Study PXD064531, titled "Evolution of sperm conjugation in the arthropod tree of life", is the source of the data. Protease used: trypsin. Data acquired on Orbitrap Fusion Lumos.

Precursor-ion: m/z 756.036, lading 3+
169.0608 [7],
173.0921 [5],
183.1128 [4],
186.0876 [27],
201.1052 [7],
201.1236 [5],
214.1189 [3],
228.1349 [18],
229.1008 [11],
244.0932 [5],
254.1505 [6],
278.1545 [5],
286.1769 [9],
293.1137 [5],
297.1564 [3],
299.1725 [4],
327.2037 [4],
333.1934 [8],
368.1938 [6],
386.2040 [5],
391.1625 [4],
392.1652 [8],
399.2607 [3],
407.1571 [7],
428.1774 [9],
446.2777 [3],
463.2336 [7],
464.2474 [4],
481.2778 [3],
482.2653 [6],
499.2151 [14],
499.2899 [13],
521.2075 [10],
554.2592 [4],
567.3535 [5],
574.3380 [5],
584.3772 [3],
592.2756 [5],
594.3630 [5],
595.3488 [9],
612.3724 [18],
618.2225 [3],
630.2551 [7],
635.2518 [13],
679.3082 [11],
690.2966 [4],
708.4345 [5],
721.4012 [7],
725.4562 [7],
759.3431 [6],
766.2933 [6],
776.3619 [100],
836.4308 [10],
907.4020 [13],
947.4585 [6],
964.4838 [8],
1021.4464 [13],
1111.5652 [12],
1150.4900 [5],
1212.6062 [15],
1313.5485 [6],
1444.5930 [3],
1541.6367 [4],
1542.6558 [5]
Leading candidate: INVTALLPMYENMPSENAMK (0.99)
Modifications: none
Share of listed intensity explained: 71%
Bond coverage: 15 of 19
Precursor neutral mass: 2265.086 Da
Stretches of unproven order: I1-N2, T4-A5, N17-A18, M19-K20
Peak identities:
169.0608 [7] "?",
173.0921 [5] "internal TA",
183.1128 [4] "internal VT-H2O",
186.0876 [27] "?",
201.1052 [7] "internal PM-CO",
201.1236 [5] "internal VT",
214.1189 [3] "internal NV",
228.1349 [18] "b2",
229.1008 [11] "internal PM",
244.0932 [5] "internal EN",
254.1505 [6] "?",
278.1545 [5] "y2",
286.1769 [9] "internal TAL",
293.1137 [5] "internal YE",
297.1564 [3] "?",
299.1725 [4] "?",
327.2037 [4] "b3",
333.1934 [8] "?",
368.1938 [6] "?",
386.2040 [5] "internal NVTA",
391.1625 [4] "?",
392.1652 [8] "internal PMY",
399.2607 [3] "internal TALL",
407.1571 [7] "internal YEN",
428.1774 [9] "internal PSEN",
446.2777 [3] "?",
463.2336 [7] "y4",
464.2474 [4] "?",
481.2778 [3] "b5-H2O",
482.2653 [6] "b5-NH3",
499.2151 [14] "internal PSENA",
499.2899 [13] "b5",
521.2075 [10] "internal PMYE",
554.2592 [4] "?",
567.3535 [5] "?",
574.3380 [5] "?",
584.3772 [3] "a6",
592.2756 [5] "y5",
594.3630 [5] "b6-H2O",
595.3488 [9] "b6-NH3",
612.3724 [18] "b6",
618.2225 [3] "?",
630.2551 [7] "internal PSENAM",
635.2518 [13] "internal PMYEN",
679.3082 [11] "y6",
690.2966 [4] "?",
708.4345 [5] "b7-NH3",
721.4012 [7] "?",
725.4562 [7] "b7",
759.3431 [6] "?",
766.2933 [6] "internal PMYENM",
776.3619 [100] "y7",
836.4308 [10] "?",
907.4020 [13] "y8",
947.4585 [6] "?",
964.4838 [8] "?",
1021.4464 [13] "y9",
1111.5652 [12] "?",
1150.4900 [5] "y10",
1212.6062 [15] "?",
1313.5485 [6] "y11",
1444.5930 [3] "y12",
1541.6367 [4] "y13",
1542.6558 [5] "?"
Probable second peptide in the scan: GQITFQDFGALWK/2 at m/z 755.89, with b2 186.0876, b3 299.1725, y2 333.1934, y3 446.2777, y5 574.3380, y6 721.4012, y7 836.4308, y8 964.4838, y9 1111.5652, y10 1212.6062